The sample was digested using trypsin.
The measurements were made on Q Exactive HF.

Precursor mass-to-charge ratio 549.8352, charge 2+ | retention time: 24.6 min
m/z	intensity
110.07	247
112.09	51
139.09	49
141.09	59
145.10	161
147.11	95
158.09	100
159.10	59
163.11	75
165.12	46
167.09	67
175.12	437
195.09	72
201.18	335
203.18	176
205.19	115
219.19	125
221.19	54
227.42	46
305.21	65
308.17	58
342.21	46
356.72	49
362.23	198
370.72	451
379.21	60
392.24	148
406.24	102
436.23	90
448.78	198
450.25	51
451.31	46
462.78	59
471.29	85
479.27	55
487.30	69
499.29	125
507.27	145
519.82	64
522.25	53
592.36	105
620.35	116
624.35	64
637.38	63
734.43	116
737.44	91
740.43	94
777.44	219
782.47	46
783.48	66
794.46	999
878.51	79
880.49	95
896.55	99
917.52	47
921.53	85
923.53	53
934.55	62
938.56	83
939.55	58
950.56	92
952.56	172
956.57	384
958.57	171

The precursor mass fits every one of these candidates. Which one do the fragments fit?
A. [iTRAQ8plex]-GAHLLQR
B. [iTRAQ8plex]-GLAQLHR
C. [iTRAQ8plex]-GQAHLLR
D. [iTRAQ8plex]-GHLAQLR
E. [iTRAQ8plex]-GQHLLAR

D: [iTRAQ8plex]-GHLAQLR. How many b and y ions does each candidate match? 5 for A, 5 for B, 5 for C, 8 for D and 6 for E.

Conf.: 0.95
Annotation:
immonium H 110.07
immonium R-NH3 112.09
y(1)-NH3 158.09
y(1) 175.12
cleaved tag 305.21
b(4)^2 342.21
b(1) 362.23
b(5)^2 406.24
b(6)^2 462.78
a(2) 471.29
y(4) 487.30
b(2) 499.29
y(6) 737.44